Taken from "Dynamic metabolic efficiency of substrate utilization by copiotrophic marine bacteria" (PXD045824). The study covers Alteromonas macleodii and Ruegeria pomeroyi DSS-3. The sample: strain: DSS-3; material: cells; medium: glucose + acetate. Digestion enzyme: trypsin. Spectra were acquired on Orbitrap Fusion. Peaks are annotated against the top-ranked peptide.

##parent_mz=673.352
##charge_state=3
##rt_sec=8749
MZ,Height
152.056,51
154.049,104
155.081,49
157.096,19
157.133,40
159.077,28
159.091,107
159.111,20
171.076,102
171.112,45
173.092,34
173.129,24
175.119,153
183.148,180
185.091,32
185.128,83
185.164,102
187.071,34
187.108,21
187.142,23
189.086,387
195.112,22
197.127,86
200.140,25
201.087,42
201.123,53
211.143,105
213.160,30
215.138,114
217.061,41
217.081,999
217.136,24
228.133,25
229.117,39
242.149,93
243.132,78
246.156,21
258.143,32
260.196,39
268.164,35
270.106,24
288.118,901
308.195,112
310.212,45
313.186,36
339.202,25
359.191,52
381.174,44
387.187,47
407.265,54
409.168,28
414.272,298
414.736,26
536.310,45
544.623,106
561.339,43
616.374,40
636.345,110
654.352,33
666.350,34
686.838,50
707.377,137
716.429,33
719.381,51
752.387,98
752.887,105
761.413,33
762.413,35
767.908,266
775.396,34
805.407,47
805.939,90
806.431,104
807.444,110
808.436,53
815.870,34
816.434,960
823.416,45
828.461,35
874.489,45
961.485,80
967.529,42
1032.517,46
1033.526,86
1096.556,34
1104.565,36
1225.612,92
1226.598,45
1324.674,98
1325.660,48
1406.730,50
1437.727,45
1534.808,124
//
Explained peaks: 260.196 -> y2, 159.111 -> y3++, 414.272 -> y4, 561.339 -> y5, 761.413 -> y7, 1096.556 -> y10, 1225.612 -> y11, 1324.674 -> y12, 719.381 -> y13++, 1534.808 -> y14, 767.908 -> y14++, 816.434 -> y15++, 217.081 -> b2, 288.118 -> b3, 387.187 -> b4, 270.106 -> b3-H2O, 189.086 -> a2, 359.191 -> a4, 155.081 -> internal-PG, 157.133 -> internal-AL-CO, 171.112 -> internal-AV, 173.092 -> internal-EA-CO, 183.148 -> internal-PI-CO, 185.128 -> internal-AL, 185.164 -> internal-IV-CO, 195.112 -> internal-PP, 197.127 -> internal-VP, 201.087 -> internal-EA, 201.123 -> internal-VE-CO, 211.143 -> internal-PI, 213.160 -> internal-IV, 215.138 -> internal-LE-CO, 229.117 -> internal-VE, 243.132 -> internal-LE, 268.164 -> internal-AVP, 308.195 -> internal-PPI, 310.212 -> internal-PIV, 407.265 -> internal-VPPI, 536.310 -> internal-PPIVE
Top candidate: SEAVPPIVEEALEAFPGLK and a sodium ion in place of a proton (+21.982 Da), position not fixed by the fragments [probable, 90%]
Species: Ruegeria pomeroyi
Neutral mass: 2017.034 Da